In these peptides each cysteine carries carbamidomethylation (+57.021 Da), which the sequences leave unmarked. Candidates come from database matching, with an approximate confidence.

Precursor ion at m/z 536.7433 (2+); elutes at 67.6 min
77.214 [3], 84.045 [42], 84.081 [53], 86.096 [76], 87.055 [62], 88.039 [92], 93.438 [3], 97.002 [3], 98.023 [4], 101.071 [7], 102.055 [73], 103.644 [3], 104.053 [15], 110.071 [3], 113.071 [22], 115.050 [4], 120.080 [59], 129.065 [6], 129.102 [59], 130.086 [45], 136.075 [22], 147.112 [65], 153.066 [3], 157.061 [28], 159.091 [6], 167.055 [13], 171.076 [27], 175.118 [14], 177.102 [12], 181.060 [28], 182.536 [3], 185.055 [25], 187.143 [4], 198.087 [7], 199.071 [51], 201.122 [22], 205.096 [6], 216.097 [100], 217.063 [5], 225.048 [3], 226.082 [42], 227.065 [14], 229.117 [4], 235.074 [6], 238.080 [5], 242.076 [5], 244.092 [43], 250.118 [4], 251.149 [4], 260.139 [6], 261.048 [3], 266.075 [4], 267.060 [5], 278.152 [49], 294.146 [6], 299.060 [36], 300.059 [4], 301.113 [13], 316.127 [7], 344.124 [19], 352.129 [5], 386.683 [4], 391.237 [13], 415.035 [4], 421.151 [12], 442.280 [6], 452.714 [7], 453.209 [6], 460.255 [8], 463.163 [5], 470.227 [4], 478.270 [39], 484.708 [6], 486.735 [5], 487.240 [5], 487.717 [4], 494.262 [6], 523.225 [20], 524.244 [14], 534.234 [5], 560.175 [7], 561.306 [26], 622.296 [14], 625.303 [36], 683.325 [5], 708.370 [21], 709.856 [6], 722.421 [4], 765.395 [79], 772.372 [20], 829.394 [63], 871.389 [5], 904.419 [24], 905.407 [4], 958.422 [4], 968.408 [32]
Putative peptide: NEGFM(ox)SLMK
How sure: secure, 99%
Chemical formula: C45H73N11O15S2 | Calculated monoisotopic mass: 1071.4729 Da | Error: -0.8 ppm | Intensity explained: 63% | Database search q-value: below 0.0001 | Protein: ADP/ATP translocase (MEDL_43957, A0A8S3TBB4) | Location: 284-292 | Species: Mytilus edulis | Precursor neutral mass: 1071.472 Da | Residues whose order the peaks leave open: none
Explained peaks:
y_1 +K	147.112
y_2 +M	278.152
y_3 +L	391.237
y_4 +S	478.270
y_5 +M(ox)	625.303
y_6 +F	772.372
y_6++	386.683
y_7 +G	829.394
y_8 +E	958.422
b_2 +NE	244.092
b_3 +G	301.113
y_1-H2O	129.102
y_1-NH3	130.086
y_2-H2O	260.139
y_4-H2O	460.255
y_5-CH4SO	561.306
y_6-CH4SO	708.370
y_7-CH4SO	765.395
b_2-H2O	226.082
b_2-NH3	227.065
a_1	87.055
a_2	216.097
int GF-CO	177.102
int SL	201.122
int GF	205.096
int M(ox)S-H2O	217.063
int M(ox)S	235.074
int GFM(ox)	352.129
imm E-H2O	84.045
imm K-NH3	84.081
imm L/I	86.096
imm E	102.055
imm M	104.053
imm F	120.080

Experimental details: organism=Mytilus edulis. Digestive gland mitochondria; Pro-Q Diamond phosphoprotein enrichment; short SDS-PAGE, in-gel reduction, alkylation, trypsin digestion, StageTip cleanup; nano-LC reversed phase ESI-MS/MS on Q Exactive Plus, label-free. Conditions of this sample: material: digestive gland mitochondria; extract: phosphoprotein enrichment; treatment: hypoxia-reoxygenation (10 min anoxia, 15 min reoxygenation). Cleavage enzyme: trypsin.